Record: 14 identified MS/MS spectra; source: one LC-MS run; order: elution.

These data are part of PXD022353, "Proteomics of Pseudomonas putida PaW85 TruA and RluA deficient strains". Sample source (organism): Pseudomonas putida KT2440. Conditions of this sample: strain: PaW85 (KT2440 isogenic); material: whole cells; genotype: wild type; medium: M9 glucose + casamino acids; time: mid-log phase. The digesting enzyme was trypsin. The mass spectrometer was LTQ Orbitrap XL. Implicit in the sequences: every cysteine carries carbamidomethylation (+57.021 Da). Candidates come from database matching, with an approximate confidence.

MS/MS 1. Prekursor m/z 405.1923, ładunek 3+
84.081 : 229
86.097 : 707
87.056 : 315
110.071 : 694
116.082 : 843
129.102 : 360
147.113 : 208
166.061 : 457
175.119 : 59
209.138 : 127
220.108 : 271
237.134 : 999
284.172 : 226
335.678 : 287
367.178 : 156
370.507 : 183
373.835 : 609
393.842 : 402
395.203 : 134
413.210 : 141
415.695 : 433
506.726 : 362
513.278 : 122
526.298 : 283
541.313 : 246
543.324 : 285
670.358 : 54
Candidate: NPATCGSIEHK (confidence 99%)
Mods: only the fixed ones | Intensity explained: 46% | From protein: 3-methylmercaptopropionyl-CoA dehydrogenase (PP_0370, Q88QW4)
Annotated peaks:
84.081 : 229 <imm. K-NH3>
86.097 : 707 <imm. L/I>
87.056 : 315 <a1>
110.071 : 694 <imm. H>
116.082 : 843 <none>
129.102 : 360 <y1-H2O>
147.113 : 208 <y1>
166.061 : 457 <none>
175.119 : 59 <none>
209.138 : 127 <none>
220.108 : 271 <none>
237.134 : 999 <none>
284.172 : 226 <y2>
335.678 : 287 <y6 2+>
367.178 : 156 <y10 3+>
370.507 : 183 <none>
373.835 : 609 <none>
393.842 : 402 <none>
395.203 : 134 <y3-H2O>
413.210 : 141 <y3>
415.695 : 433 <y7 2+>
506.726 : 362 <none>
513.278 : 122 <none>
526.298 : 283 <y4>
541.313 : 246 <none>
543.324 : 285 <none>
670.358 : 54 <y6>

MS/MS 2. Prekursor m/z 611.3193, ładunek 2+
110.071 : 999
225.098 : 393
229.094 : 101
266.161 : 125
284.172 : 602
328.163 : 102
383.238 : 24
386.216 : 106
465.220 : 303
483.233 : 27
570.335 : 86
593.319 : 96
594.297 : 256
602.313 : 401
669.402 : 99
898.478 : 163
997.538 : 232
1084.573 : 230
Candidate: HSVNDVALPNR (confidence 99%)
Mods: none | Intensity explained: 62% | From protein: Gluconate 2-dehydrogenase flavoprotein subunit (PP_3383, Q88HH5)
Annotated peaks:
110.071 : 999 <imm. H>
225.098 : 393 <b2>
229.094 : 101 <none>
266.161 : 125 <none>
284.172 : 602 <none>
328.163 : 102 <none>
383.238 : 24 <none>
386.216 : 106 <y3>
465.220 : 303 <none>
483.233 : 27 <none>
570.335 : 86 <y5>
593.319 : 96 <none>
594.297 : 256 <none>
602.313 : 401 <p-H2O 2+>
669.402 : 99 <y6>
898.478 : 163 <y8>
997.538 : 232 <y9>
1084.573 : 230 <y10>

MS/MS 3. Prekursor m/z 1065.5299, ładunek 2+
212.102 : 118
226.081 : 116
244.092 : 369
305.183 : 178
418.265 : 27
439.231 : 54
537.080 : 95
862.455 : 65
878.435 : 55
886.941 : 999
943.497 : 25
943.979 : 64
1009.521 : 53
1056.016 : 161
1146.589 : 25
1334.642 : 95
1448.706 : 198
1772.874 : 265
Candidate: ENIPNINSTHFSVEEISAK at M+1 (confidence 90%)
Mods: none | Intensity explained: 95%
Annotated peaks:
212.102 : 118 <int PN>
226.081 : 116 <b2-H2O>
244.092 : 369 <b2>
305.183 : 178 <y3>
418.265 : 27 <y4>
439.231 : 54 <int NIPN>
537.080 : 95 <none>
862.455 : 65 <y8>
878.435 : 55 <y16-NH3 2+>
886.941 : 999 <y16 2+>
943.497 : 25 <y17 2+>
943.979 : 64 <none>
1009.521 : 53 <y9>
1056.016 : 161 <p-H2O 2+>
1146.589 : 25 <y10>
1334.642 : 95 <y12>
1448.706 : 198 <y13>
1772.874 : 265 <y16>

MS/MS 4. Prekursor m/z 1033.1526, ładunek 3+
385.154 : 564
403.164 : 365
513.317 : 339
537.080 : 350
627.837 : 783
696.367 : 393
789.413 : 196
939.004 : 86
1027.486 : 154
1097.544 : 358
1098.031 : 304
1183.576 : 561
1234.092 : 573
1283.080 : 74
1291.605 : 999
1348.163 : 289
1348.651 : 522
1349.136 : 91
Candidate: ELCIDTGDSDDTVVWHPGNRPLMGVTGR (confidence 90%)
Mods: only the fixed ones | Intensity explained: 77% | From protein: Putative glucose-6-phosphate 1-epimerase (yeaD, Q88P33)
Annotated peaks:
385.154 : 564 <b3-H2O>
403.164 : 365 <b3>
513.317 : 339 <none>
537.080 : 350 <none>
627.837 : 783 <y12 2+>
696.367 : 393 <y13 2+>
789.413 : 196 <y14 2+>
939.004 : 86 <y17 2+>
1027.486 : 154 <p-NH3 3+>
1097.544 : 358 <y20 2+>
1098.031 : 304 <none>
1183.576 : 561 <y22 2+>
1234.092 : 573 <y23 2+>
1283.080 : 74 <y24-NH3 2+>
1291.605 : 999 <y24 2+>
1348.163 : 289 <y25 2+>
1348.651 : 522 <none>
1349.136 : 91 <none>

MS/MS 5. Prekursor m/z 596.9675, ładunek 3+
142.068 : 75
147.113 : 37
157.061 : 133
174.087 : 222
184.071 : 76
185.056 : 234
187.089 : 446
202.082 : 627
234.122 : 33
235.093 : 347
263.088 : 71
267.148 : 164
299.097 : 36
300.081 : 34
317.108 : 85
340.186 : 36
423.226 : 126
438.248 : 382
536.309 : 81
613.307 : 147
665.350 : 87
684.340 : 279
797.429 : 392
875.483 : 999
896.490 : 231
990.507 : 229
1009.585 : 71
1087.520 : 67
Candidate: MMNFQQLVLASHNAGK (confidence 90%)
Mods: none | Intensity explained: 27% | From protein: dITP/XTP pyrophosphatase (PP_5100, Q88CT0)
Annotated peaks:
142.068 : 75 <none>
147.113 : 37 <y1>
157.061 : 133 <none>
174.087 : 222 <none>
184.071 : 76 <none>
185.056 : 234 <none>
187.089 : 446 <none>
202.082 : 627 <none>
234.122 : 33 <none>
235.093 : 347 <a2>
263.088 : 71 <b2>
267.148 : 164 <none>
299.097 : 36 <none>
300.081 : 34 <none>
317.108 : 85 <none>
340.186 : 36 <none>
423.226 : 126 <none>
438.248 : 382 <none>
536.309 : 81 <none>
613.307 : 147 <y6>
665.350 : 87 <none>
684.340 : 279 <y7>
797.429 : 392 <y8>
875.483 : 999 <none>
896.490 : 231 <y9>
990.507 : 229 <none>
1009.585 : 71 <y10>
1087.520 : 67 <none>
Probably mixed in: NSDPLEIFEK, charge 2, m/z 596.30; its peaks: b2 = 202.08, b3 = 317.11, y3 = 423.23, y4 = 536.31, y5 = 665.35, y7 = 875.48

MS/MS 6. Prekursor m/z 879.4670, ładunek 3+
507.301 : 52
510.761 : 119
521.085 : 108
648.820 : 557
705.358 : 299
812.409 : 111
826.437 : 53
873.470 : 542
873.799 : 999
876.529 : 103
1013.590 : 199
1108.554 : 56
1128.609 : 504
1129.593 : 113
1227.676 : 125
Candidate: QREIVAEHGFELVDHNLVLYVR (confidence 90%)
Mods: none | Intensity explained: 93% | From protein: Ferric uptake regulation protein (fur, Q52083)
Annotated peaks:
507.301 : 52 <y8 2+>
510.761 : 119 <b9 2+>
521.085 : 108 <none>
648.820 : 557 <b11 2+>
705.358 : 299 <b12 2+>
812.409 : 111 <b14 2+>
826.437 : 53 <b7>
873.470 : 542 <p-H2O 3+>
873.799 : 999 <p-NH3 3+>
876.529 : 103 <y7>
1013.590 : 199 <y8>
1108.554 : 56 <none>
1128.609 : 504 <y9>
1129.593 : 113 <none>
1227.676 : 125 <y10>

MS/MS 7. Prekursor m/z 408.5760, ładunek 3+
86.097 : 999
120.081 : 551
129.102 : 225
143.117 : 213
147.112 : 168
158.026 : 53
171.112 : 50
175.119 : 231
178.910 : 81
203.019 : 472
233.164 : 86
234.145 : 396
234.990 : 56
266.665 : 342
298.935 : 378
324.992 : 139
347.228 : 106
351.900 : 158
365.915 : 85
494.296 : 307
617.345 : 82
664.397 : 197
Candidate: GKGFGLGLFLSK (confidence 99%)
Mods: none | Intensity explained: 61% | From protein: histidine kinase (PP_0887, Q88PG3)
Annotated peaks:
86.097 : 999 <imm. L/I>
120.081 : 551 <imm. F>
129.102 : 225 <y1-H2O>
143.117 : 213 <int GL-CO>
147.112 : 168 <y1>
158.026 : 53 <none>
171.112 : 50 <int GL>
175.119 : 231 <none>
178.910 : 81 <none>
203.019 : 472 <none>
233.164 : 86 <none>
234.145 : 396 <y2>
234.990 : 56 <none>
266.665 : 342 <none>
298.935 : 378 <none>
324.992 : 139 <none>
347.228 : 106 <y3>
351.900 : 158 <none>
365.915 : 85 <none>
494.296 : 307 <y4>
617.345 : 82 <b7>
664.397 : 197 <y6>

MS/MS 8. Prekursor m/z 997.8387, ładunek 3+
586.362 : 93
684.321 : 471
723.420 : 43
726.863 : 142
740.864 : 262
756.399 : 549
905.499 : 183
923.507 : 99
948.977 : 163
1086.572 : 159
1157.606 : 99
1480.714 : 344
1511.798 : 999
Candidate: MTHCFALAHLQGIPGSLAYAEHGVAALR (confidence 90%)
Mods: only the fixed ones | Intensity explained: 86% | From protein: Aldose-ketose isomerase (yihS, Q88P39)
Annotated peaks:
586.362 : 93 <y6>
684.321 : 471 <b12 2+>
723.420 : 43 <y7>
726.863 : 142 <none>
740.864 : 262 <b13 2+>
756.399 : 549 <y15 2+>
905.499 : 183 <none>
923.507 : 99 <y9>
948.977 : 163 <none>
1086.572 : 159 <y10>
1157.606 : 99 <y11>
1480.714 : 344 <b13>
1511.798 : 999 <y15>

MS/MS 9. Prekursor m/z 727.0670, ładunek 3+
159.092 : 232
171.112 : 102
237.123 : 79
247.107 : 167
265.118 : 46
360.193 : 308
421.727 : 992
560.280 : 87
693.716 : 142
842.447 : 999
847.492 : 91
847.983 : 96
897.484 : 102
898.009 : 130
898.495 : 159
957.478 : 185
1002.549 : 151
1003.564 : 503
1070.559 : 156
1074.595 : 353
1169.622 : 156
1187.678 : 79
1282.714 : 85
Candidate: TPWTGQLIIVIDPGKAEGQR (confidence 90%)
Mods: none | Intensity explained: 61% | From protein: Delta(1)-pyrroline-2-carboxylate/Delta(1)-piperideine-2-carboxylate reductase (dpkA, Q88GX6)
Annotated peaks:
159.092 : 232 <imm. W>
171.112 : 102 <a2>
237.123 : 79 <none>
247.107 : 167 <none>
265.118 : 46 <none>
360.193 : 308 <none>
421.727 : 992 <y8 2+>
560.280 : 87 <y5>
693.716 : 142 <none>
842.447 : 999 <y8>
847.492 : 91 <y16 2+>
847.983 : 96 <none>
897.484 : 102 <b8>
898.009 : 130 <y17 2+>
898.495 : 159 <none>
957.478 : 185 <y9>
1002.549 : 151 <none>
1003.564 : 503 <none>
1070.559 : 156 <y10>
1074.595 : 353 <none>
1169.622 : 156 <y11>
1187.678 : 79 <none>
1282.714 : 85 <y12>

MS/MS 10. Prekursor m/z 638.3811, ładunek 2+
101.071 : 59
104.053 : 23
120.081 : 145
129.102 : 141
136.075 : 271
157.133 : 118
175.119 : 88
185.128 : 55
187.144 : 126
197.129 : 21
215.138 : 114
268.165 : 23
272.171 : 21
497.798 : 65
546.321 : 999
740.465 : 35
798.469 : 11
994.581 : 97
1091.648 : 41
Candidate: ALPPVQWLVPR (confidence 99%)
Mods: none | Intensity explained: 63% | From protein: DUF2069 domain-containing protein (PP_1643, Q88MD0)
Annotated peaks:
101.071 : 59 <imm. Q>
104.053 : 23 <none>
120.081 : 145 <none>
129.102 : 141 <none>
136.075 : 271 <none>
157.133 : 118 <a2>
175.119 : 88 <y1>
185.128 : 55 <b2>
187.144 : 126 <none>
197.129 : 21 <int PV>
215.138 : 114 <none>
268.165 : 23 <none>
272.171 : 21 <y2>
497.798 : 65 <y8 2+>
546.321 : 999 <y9 2+>
740.465 : 35 <none>
798.469 : 11 <y6>
994.581 : 97 <y8>
1091.648 : 41 <none>

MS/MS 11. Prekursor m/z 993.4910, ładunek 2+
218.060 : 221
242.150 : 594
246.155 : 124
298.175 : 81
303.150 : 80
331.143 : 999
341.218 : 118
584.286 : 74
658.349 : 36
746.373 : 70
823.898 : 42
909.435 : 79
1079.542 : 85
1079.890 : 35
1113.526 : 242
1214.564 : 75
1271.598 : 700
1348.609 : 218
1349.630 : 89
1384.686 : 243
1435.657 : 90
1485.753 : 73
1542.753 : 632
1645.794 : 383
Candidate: CGLIGTLGTGFYGELQSGR (confidence 99%)
Mods: only the fixed ones | Intensity explained: 78% | From protein: UDP-N-acetylmuramoyl-L-alanyl-D-glutamate--2,6-diaminopimelate ligase (murE, Q88N81)
Annotated peaks:
218.060 : 221 <b2>
242.150 : 594 <int LQ>
246.155 : 124 <none>
298.175 : 81 <none>
303.150 : 80 <a3>
331.143 : 999 <b3>
341.218 : 118 <int GLIG>
584.286 : 74 <b6-H2O>
658.349 : 36 <none>
746.373 : 70 <y7>
823.898 : 42 <none>
909.435 : 79 <y8>
1079.542 : 85 <none>
1079.890 : 35 <none>
1113.526 : 242 <y10>
1214.564 : 75 <y11>
1271.598 : 700 <y12>
1348.609 : 218 <none>
1349.630 : 89 <none>
1384.686 : 243 <y13>
1435.657 : 90 <none>
1485.753 : 73 <y14>
1542.753 : 632 <y15>
1645.794 : 383 <none>

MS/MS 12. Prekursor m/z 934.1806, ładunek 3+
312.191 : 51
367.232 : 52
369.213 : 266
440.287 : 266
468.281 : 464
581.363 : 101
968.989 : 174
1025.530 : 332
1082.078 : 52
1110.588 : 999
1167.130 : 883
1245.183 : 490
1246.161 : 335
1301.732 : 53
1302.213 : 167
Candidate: TPLGVIGIIYESRPNVTIDAASLCLK (confidence 90%)
Mods: only the fixed ones | Intensity explained: 89% | From protein: Gamma-glutamyl phosphate reductase (proA, Q88DL4)
Annotated peaks:
312.191 : 51 <b3>
367.232 : 52 <int PLGV>
369.213 : 266 <b4>
440.287 : 266 <a5>
468.281 : 464 <b5>
581.363 : 101 <b6>
968.989 : 174 <y17 2+>
1025.530 : 332 <y18 2+>
1082.078 : 52 <y19 2+>
1110.588 : 999 <y20 2+>
1167.130 : 883 <y21 2+>
1245.183 : 490 <y23 2+>
1246.161 : 335 <none>
1301.732 : 53 <y24 2+>
1302.213 : 167 <none>

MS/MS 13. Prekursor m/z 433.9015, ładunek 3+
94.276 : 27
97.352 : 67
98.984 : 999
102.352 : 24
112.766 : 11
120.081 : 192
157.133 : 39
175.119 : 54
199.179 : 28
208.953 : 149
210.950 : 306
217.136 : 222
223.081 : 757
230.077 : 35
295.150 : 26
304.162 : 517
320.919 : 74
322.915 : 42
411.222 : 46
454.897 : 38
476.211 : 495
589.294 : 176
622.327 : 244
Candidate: DNLIAALLGDER (confidence 90%)
Mods: none | Intensity explained: 29% | From protein: DNA mismatch repair protein MutS (mutS, Q88ME7)
Annotated peaks:
94.276 : 27 <none>
97.352 : 67 <none>
98.984 : 999 <none>
102.352 : 24 <none>
112.766 : 11 <none>
120.081 : 192 <none>
157.133 : 39 <none>
175.119 : 54 <y1>
199.179 : 28 <none>
208.953 : 149 <none>
210.950 : 306 <none>
217.136 : 222 <none>
223.081 : 757 <none>
230.077 : 35 <b2>
295.150 : 26 <y5 2+>
304.162 : 517 <y2>
320.919 : 74 <none>
322.915 : 42 <none>
411.222 : 46 <none>
454.897 : 38 <none>
476.211 : 495 <y4>
589.294 : 176 <y5>
622.327 : 244 <none>

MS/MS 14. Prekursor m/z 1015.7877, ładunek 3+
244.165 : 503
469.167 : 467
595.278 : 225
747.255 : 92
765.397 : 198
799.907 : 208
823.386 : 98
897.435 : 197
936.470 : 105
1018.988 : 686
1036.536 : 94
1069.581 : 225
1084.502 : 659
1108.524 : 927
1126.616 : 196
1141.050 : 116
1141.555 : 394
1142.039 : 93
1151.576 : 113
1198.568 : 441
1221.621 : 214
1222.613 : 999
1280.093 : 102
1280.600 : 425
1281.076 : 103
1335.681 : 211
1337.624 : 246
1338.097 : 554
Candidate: EGGQDYDIMGWSRDDVIGDILDQYER (confidence 90%)
Mods: none | Intensity explained: 53% | From protein: Choline/carnitine/betaine transporter BetTC (betT-III, Q88FX0)
Annotated peaks:
244.165 : 503 <none>
469.167 : 467 <b5-H2O>
595.278 : 225 <y4>
747.255 : 92 <b7-H2O>
765.397 : 198 <none>
799.907 : 208 <none>
823.386 : 98 <y6>
897.435 : 197 <y15 2+>
936.470 : 105 <y7>
1018.988 : 686 <y17 2+>
1036.536 : 94 <none>
1069.581 : 225 <none>
1084.502 : 659 <y18 2+>
1108.524 : 927 <y9>
1126.616 : 196 <none>
1141.050 : 116 <y19 2+>
1141.555 : 394 <none>
1142.039 : 93 <none>
1151.576 : 113 <none>
1198.568 : 441 <y20 2+>
1221.621 : 214 <y10>
1222.613 : 999 <none>
1280.093 : 102 <y21 2+>
1280.600 : 425 <none>
1281.076 : 103 <b23-H2O 2+>
1335.681 : 211 <none>
1337.624 : 246 <y22 2+>
1338.097 : 554 <none>